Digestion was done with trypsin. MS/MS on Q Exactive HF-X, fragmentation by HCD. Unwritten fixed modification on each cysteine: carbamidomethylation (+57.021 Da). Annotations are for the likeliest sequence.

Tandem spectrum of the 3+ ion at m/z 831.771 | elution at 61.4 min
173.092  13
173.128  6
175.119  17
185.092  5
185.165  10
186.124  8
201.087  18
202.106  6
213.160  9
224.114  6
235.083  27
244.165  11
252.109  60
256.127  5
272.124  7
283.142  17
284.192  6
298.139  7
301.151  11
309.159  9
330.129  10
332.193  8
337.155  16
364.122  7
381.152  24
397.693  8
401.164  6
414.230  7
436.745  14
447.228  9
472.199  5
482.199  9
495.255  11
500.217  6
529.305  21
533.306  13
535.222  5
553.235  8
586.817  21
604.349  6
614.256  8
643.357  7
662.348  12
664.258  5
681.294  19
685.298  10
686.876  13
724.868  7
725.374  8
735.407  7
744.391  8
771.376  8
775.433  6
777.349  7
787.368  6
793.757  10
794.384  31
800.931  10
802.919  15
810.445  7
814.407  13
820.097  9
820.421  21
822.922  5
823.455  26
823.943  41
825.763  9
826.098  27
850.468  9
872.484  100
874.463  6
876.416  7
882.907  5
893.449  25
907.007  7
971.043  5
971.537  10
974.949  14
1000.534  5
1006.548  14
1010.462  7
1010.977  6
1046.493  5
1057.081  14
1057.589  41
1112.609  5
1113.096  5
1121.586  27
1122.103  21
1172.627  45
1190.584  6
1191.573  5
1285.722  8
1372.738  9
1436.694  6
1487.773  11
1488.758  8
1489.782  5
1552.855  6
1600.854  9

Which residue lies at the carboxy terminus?
Arginine, i.e. R.

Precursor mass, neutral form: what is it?
The value is 2492.291 Da, the product of (m/z − 1.00728) and 3.

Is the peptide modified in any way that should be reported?
Yes. Mods: deamidation on N13.

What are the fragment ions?
175.119 is y1, 533.306 is y5, 662.348 is y6, 775.433 is y7, 872.484 is y8, 436.745 is y8(2+), 1057.589 is y10, 529.305 is y10(2+), 1172.627 is y11, 586.817 is y11(2+), 1285.722 is y12, 643.357 is y12(2+), 1372.738 is y13, 686.876 is y13(2+), 1487.773 is y14, 744.391 is y14(2+), 1600.854 is y15, 800.931 is y15(2+), 850.468 is y16(2+), 907.007 is y17(2+), 971.043 is y18(2+), 1057.081 is y20(2+), 793.757 is y22(3+), 252.109 is b2, 381.152 is b3, 482.199 is b4, 553.235 is b5, 681.294 is b6, 794.384 is b7, 397.693 is b7(2+), 893.449 is b8, 447.228 is b8(2+), 1436.694 is b13, 1113.096 is y21-17(2+), 235.083 is b2-17, 364.122 is b3-17, 535.222 is b5-18, 777.349 is b7-17, 876.416 is b8-17, 495.255 is b9-17(2+), 1190.584 is b11-18, 1191.573 is b11-17, 224.114 is a2, 825.763 is p-18(3+), 826.098 is p-17(3+), 173.092 is int. TA, 185.165 is int. LV-28, 186.124 is int. GK, 213.160 is int. LV, 283.142 is int. TAQ-18, 301.151 is int. TAQ, 971.537 is y18(2+) M+1

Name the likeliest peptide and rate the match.
  NHETAQLVLDSLN[Deamidated]GKPIEGTSLR: 0.99